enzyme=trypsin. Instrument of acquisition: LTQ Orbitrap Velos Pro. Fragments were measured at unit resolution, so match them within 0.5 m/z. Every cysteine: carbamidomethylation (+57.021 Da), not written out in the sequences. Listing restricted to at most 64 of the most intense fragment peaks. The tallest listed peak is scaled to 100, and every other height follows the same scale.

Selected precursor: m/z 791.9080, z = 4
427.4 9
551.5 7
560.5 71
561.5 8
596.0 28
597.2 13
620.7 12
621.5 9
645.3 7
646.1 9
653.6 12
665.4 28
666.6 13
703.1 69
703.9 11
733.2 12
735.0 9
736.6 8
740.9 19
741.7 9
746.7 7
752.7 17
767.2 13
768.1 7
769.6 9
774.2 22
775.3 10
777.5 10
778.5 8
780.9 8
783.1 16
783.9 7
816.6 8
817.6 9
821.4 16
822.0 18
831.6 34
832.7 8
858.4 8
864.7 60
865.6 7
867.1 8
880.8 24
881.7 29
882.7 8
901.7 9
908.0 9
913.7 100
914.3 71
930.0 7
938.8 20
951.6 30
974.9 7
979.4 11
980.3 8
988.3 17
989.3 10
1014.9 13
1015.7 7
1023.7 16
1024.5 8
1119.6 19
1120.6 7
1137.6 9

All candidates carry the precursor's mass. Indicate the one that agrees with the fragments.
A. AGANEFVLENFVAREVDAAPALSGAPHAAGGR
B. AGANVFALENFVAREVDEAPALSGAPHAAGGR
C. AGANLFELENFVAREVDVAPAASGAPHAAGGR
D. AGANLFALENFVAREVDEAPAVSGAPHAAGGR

C, i.e. AGANLFELENFVAREVDVAPAASGAPHAAGGR. Counting the matched b and y ions gives 7 for A, 8 for B, 28 for C and 10 for D.

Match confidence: very strong
Explained peaks:
427.4 → b5
560.5 → y13²⁺
596.0 → y14²⁺
665.4 → y7
666.6 → y7 iso1
703.1 → y16²⁺
752.7 → y17²⁺
767.2 → b14²⁺
831.6 → b15²⁺
864.7 → y26³⁺
913.7 → y27³⁺
938.8 → b17²⁺
951.6 → y11
988.3 → b18²⁺
1023.7 → b19²⁺
1119.6 → y13
1120.6 → y13 iso1